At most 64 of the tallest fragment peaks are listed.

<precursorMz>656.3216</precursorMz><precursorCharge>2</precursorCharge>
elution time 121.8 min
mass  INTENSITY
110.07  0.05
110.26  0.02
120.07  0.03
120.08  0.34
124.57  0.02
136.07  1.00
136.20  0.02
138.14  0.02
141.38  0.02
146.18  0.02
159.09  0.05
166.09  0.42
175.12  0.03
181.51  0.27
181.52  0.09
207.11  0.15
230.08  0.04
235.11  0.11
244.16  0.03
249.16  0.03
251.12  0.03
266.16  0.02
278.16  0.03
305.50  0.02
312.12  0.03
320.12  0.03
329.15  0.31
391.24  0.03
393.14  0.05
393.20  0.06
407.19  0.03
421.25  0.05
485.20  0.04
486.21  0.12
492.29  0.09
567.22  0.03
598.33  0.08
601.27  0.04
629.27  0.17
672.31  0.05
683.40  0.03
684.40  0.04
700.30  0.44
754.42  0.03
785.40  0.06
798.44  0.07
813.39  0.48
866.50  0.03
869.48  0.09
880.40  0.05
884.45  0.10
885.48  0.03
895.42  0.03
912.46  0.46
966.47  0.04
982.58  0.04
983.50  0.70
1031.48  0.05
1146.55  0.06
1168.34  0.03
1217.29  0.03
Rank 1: NDYVHALVAYF
Match confidence: 0.99
Modifications: none; Molecular formula: C63H86N14O17; Monoisotopic mass: 1310.6295 Da; Precursor mass error: -0.7 ppm; Bond coverage: 8 of 10; Organism: Homo sapiens; Cleavage: one end was not made by the enzyme; Residues whose order the peaks leave open: N1-D2, V4-H5
Interpreted peaks: 110.07 (Imm-H); 120.08 (Imm-F); 136.07 (Imm-Y); 166.09 (y1); 207.11 (AY-CO internal); 230.08 (b2); 235.11 (AY internal); 329.15 (y2); 393.14 (b3); 421.25 (VHAL internal); 601.27 (a5); 629.27 (b5); 672.31 (a6); 700.30 (b6); 813.39 (b7); 912.46 (b8); 966.47 (b9-NH3); 983.50 (b9); 1146.55 (b10)

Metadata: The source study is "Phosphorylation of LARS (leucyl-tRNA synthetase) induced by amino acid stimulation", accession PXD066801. This one is from Homo sapiens. Experimental condition: strain: HEK293T; material: cells; genotype: overexpression of FLAG-tagged LARS; extract: anti-FLAG affinity purification, in-gel digest of LARS band. Protein digestion was performed with trypsin. Run on Orbitrap Eclipse.